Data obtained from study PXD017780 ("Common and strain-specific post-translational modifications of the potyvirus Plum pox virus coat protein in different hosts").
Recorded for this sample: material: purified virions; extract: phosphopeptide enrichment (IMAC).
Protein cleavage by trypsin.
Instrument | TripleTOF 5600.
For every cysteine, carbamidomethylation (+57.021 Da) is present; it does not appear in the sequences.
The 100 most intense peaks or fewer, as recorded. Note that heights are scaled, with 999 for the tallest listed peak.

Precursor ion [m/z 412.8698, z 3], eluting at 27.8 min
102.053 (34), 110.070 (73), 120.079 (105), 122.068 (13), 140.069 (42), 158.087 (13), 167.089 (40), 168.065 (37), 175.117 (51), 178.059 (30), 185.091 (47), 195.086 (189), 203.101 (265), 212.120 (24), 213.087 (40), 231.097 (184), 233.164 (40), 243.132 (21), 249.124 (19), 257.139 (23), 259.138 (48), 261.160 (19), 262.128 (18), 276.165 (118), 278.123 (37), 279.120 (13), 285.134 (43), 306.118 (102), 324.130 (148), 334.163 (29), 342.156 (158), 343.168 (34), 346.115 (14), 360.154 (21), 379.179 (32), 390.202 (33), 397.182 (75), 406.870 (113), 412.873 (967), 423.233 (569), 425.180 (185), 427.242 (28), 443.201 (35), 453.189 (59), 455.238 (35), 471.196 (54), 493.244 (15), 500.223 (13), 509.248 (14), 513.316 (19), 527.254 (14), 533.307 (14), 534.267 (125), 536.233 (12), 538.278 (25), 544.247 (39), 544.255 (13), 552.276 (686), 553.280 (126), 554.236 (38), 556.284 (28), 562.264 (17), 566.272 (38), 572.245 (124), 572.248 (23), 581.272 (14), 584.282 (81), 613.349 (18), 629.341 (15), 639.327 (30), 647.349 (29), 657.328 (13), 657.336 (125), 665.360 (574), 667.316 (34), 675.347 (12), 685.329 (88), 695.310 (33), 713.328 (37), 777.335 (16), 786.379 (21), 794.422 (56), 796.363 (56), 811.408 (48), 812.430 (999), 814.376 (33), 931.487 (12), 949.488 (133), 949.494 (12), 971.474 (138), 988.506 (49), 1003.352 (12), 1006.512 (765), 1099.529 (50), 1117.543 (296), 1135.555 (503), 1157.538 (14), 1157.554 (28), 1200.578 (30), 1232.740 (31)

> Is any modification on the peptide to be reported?
No, none.

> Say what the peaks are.
175.12 = y1 +R | 276.17 = y2 +T | 423.23 = y3 +F | 212.12 = y3^2 | 552.28 = y4 +E | 665.36 = y5 +L | 812.43 = y6 +F | 949.49 = y7 +H | 1006.51 = y8 +G | 1135.56 = y9 +E | 231.10 = b2 +TE | 425.18 = b4 +GH | 572.25 = b5 +F | 685.33 = b6 +L | 343.17 = b6^2 | 814.38 = b7 +E | 259.14 = y2-17 | 534.27 = y4-18 | 647.35 = y5-18 | 794.42 = y6-18 | 931.49 = y7-18 | 988.51 = y8-18 | 1117.54 = y9-18 | 213.09 = b2-18 | 554.24 = b5-18 | 667.32 = b6-18 | 334.16 = b6-18^2 | 796.36 = b7-18 | 203.10 = a2 | 397.18 = a4 | 544.25 = a5 | 657.34 = a6 | 786.38 = a7 | 406.87 = precursor-18^3 | 412.87 = precursor^3 | 195.09 = internal-GH | 233.16 = internal-FL-28 | 243.13 = internal-LE | 249.12 = internal-FT | 257.14 = internal-HF-28 | 261.16 = internal-FL | 285.13 = internal-HF | 306.12 = internal-EGH-18 | 324.13 = internal-EGH | 342.16 = internal-GHF | 390.20 = internal-FLE | 455.24 = internal-GHFL | 471.20 = internal-EGHF | 102.05 = immonium E | 110.07 = immonium H | 120.08 = immonium F | 553.28 = y4 iso1

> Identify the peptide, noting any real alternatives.
TEGHFLEFTR
Assignment confidence: confident
Alternative assignments: none